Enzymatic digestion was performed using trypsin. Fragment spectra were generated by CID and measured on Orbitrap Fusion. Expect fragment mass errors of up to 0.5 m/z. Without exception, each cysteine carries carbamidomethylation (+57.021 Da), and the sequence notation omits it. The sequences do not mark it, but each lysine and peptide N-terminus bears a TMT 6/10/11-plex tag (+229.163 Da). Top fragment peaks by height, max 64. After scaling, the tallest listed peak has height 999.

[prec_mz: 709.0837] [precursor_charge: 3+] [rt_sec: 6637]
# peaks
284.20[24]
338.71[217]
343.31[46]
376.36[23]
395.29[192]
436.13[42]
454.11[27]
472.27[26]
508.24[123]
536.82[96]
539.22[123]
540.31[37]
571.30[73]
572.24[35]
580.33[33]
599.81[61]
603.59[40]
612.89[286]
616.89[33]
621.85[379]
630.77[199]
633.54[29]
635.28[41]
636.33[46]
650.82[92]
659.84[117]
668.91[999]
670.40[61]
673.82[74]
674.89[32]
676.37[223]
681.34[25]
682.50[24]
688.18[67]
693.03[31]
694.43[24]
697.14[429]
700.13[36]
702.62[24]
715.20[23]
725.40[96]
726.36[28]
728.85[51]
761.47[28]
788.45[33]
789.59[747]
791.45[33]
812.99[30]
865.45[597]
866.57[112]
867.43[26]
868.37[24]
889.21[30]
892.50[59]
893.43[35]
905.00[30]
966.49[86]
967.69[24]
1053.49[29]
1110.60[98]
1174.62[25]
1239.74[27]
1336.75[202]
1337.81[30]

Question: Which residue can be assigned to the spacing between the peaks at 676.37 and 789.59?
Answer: Between the peaks lies a gap of 113.22, matching leucine or isoleucine (L/I), for which the residue mass is 113.08.

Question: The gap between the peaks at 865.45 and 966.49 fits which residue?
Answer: Spacing 101.04 -> threonine (T), residue mass 101.05.

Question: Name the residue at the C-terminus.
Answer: Arginine, symbol R.

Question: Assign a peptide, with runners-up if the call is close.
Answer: LPVHLPEGSTPVPAALAAR (99%)

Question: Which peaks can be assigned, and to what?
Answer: 338.71 (b4^2), 343.31 (b1), 395.29 (b5^2), 508.24 (b7^2), 536.82 (b8^2), 539.22 (b3), 540.31 (b3+i), 580.33 (b9^2), 621.85 (b10-H2O^2), 630.77 (b10^2), 659.84 (y14-H2O^2), 668.91 (y14^2), 676.37 (b4), 725.40 (y15^2), 728.85 (b12^2), 789.59 (b5), 812.99 (b14^2), 865.45 (y9), 866.57 (y9+i), 905.00 (b16^2), 966.49 (y10), 1053.49 (y11), 1110.60 (y12), 1239.74 (y13), 1336.75 (y14), 1337.81 (y14+i)